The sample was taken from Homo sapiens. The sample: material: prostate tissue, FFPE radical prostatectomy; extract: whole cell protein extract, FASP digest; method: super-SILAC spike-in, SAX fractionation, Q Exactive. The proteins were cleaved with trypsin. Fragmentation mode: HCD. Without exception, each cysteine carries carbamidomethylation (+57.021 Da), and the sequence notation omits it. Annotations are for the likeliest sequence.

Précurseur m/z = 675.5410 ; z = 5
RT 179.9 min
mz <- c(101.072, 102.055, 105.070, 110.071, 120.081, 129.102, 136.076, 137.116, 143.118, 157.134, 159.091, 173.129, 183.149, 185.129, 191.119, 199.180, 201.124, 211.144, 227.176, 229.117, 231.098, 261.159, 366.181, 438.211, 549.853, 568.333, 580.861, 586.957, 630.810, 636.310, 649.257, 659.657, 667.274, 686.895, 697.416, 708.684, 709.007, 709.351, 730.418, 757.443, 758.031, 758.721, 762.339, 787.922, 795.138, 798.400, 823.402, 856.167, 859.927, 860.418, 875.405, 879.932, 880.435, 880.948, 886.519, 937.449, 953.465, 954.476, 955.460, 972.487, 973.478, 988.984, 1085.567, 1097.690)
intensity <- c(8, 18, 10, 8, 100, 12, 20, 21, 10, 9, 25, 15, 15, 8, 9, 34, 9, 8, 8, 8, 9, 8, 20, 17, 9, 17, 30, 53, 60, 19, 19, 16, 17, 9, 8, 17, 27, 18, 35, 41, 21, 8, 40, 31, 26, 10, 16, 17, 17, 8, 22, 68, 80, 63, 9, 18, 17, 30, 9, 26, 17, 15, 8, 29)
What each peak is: 630.810 (y10(2+)), 879.932 (y15(2+)), 586.957 (y15(3+)), 953.465 (y16(2+)), 988.984 (y17(2+)), 659.657 (y17(3+)), 708.684 (y18(3+)), 667.274 (b6), 649.257 (b6-H2O), 762.339 (b7-H2O), 972.487 (b9-H2O), 1085.567 (b10-H2O), 102.055 (a1), 231.098 (a2), 366.181 (int. FFA), 110.071 (imm(H)), 120.081 (imm(F)), 159.091 (imm(W)), 880.435 (y15(2+) iso1)
Candidates:
1) EEAAEHIPLLFFAFPSAKDPTWEDRFPGR | low
Observed mass: 3372.669 Da